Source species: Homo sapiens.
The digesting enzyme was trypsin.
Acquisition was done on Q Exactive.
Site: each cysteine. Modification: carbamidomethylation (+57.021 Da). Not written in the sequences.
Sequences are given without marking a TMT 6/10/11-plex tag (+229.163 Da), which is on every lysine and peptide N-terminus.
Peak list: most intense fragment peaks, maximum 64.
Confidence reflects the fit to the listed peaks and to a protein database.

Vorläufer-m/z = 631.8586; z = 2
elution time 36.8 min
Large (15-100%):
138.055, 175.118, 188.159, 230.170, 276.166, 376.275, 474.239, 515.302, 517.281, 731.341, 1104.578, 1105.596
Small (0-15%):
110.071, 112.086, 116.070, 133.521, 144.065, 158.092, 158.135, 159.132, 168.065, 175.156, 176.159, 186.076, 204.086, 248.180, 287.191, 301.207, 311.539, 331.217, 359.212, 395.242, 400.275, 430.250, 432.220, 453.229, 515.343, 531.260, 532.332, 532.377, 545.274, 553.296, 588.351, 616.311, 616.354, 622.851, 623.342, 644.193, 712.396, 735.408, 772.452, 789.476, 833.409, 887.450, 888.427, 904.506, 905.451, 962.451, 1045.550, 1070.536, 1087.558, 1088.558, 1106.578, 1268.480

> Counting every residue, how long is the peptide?
Its length is 7 residues.

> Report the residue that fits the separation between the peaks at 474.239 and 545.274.
The spacing of 71.035 matches alanine (A), whose residue mass is 71.037.

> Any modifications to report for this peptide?
Yes. Modification(s): deamidation on N5.

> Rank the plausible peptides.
{"EDAAN[Deamidated]RK": "very strong, 99%"}

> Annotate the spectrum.
  230.170 tag ion
  376.275 y1
  474.239 b2
  517.281 a3
  731.341 b5
  359.212 b1
  789.476 y5
  532.377 y2
  772.452 y5-NH3
  623.342 precursor-NH3 2+
  331.217 a1
  112.086 R-NH3 immonium
  616.311 b4
  395.242 y5 2+
  622.851 precursor-H2O 2+
  545.274 b3
  904.506 y6

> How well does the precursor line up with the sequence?
We calculate m/z 631.8589, so the error is -0.4 ppm.

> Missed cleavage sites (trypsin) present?
1 (after R6).

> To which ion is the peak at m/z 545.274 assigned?
m/z: 545.274 | Ion: b3 | Description: the first 3 residues (EDA), charge 1+

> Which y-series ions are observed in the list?
y1, y2, y5 and y6.